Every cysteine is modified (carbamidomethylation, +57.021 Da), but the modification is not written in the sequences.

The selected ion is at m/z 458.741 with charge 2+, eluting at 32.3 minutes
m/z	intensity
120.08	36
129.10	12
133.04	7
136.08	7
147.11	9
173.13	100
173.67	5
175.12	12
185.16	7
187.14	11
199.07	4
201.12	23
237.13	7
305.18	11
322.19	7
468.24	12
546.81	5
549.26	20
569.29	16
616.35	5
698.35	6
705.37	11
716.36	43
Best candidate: SLFTYSAK
Estimated probability: 99%
PTMs: none
Chemical formula: C43H65N9O13
Theoretical neutral mass: 915.4702 Da
Bonds covered: 5 of 7
Order not fixed by the main ion series: S1-L2, S6-A7
What each peak is:
120.08: imm(F)
129.10: y1-H2O
136.08: imm(Y)
147.11: y1
173.13: a2
201.12: b2
305.18: y3
468.24: y4
569.29: y5
698.35: y6-H2O
716.36: y6

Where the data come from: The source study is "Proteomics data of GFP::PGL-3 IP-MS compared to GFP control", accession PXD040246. Sample: Caenorhabditis elegans. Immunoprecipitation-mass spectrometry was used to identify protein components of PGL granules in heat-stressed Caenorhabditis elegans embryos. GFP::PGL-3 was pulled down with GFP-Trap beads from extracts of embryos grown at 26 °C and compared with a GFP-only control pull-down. Experimental condition: material: embryos; treatment: heat stress (26 °C); extract: GFP-Trap immunoprecipitation. Peptides were produced with trypsin as the protease. Instrument = Orbitrap Exploris 480; fragmentation = HCD.